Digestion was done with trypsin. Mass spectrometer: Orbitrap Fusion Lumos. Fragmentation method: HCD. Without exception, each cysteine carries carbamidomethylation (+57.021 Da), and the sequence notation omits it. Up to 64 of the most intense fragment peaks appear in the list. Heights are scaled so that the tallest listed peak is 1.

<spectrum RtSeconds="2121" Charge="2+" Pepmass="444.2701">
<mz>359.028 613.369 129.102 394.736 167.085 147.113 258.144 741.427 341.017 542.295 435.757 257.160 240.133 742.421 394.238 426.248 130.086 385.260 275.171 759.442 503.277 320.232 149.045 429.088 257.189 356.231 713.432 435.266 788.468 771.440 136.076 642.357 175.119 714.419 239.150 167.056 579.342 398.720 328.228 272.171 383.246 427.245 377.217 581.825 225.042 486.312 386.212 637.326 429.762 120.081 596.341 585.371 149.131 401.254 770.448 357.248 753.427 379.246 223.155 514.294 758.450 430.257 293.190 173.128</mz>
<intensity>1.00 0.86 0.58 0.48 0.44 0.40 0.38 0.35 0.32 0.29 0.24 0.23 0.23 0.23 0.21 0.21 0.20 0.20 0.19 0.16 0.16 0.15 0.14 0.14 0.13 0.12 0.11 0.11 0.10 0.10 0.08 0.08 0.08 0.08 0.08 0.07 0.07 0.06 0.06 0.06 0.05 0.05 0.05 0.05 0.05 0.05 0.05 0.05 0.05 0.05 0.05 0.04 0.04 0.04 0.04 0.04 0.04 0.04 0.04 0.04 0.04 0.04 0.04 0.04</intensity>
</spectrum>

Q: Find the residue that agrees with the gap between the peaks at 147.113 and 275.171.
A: The gap is 128.058, which matches glutamine (Q), residue mass 128.059.

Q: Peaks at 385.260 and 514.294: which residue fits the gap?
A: The peaks are 129.034 apart, matching glutamate (E) with residue mass 129.043.

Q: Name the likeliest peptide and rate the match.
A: KQKEVQK 98%

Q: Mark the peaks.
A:
* 129.102 = y1-H2O
* 130.086 = y1-NH3
* 147.113 = y1
* 239.150 = b2-H2O
* 240.133 = b2-NH3
* 257.160 = b2
* 258.144 = y2-NH3
* 275.171 = y2
* 356.231 = y3-H2O
* 385.260 = b3
* 435.266 = prec-H2O++
* 435.757 = prec-NH3++
* 503.277 = y4
* 514.294 = b4
* 585.371 = a5
* 596.341 = b5-NH3
* 613.369 = b5
* 713.432 = a6
* 741.427 = b6
* 742.421 = y6-NH3
* 759.442 = y6